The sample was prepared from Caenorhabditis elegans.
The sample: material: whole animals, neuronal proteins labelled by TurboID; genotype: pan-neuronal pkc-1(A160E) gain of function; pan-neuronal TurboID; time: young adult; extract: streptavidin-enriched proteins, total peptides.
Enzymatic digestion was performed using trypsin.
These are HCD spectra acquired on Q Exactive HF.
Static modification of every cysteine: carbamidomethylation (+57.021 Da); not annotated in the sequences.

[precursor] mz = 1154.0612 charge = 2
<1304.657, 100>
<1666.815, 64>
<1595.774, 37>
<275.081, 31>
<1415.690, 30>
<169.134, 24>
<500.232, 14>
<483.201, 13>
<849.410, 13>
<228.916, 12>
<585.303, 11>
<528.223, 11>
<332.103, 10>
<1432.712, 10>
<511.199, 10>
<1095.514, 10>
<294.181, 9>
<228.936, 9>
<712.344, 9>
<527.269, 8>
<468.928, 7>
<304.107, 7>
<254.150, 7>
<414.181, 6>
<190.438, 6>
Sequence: NCGPVIAYQPLSSATYYQFK (0.99)
Theoretical neutral mass: 2306.1042 Da; Precursor error: +1.6 ppm; Bonds covered: 10 of 19; Source protein: Peptidase A1 domain-containing protein (asp-2, Q86NE0); Organism: Caenorhabditis elegans; Order not fixed by the main ion series: N1-C2, P4-V5, P10-A14, T15-Y16, Y17-Q18, F19-K20
Explained peaks:
internal GPV 254.150
b_2 275.081
y_2 294.181
a_3 304.107
b_3 332.103
internal CGPV 414.181
a_5 500.232
b_5-NH3 511.199
b_5 528.223
y_4 585.303
b_7 712.344
y_6 849.410
y_11 1304.657
y_12-NH3 1415.690
y_12 1432.712
y_13 1595.774
y_14 1666.815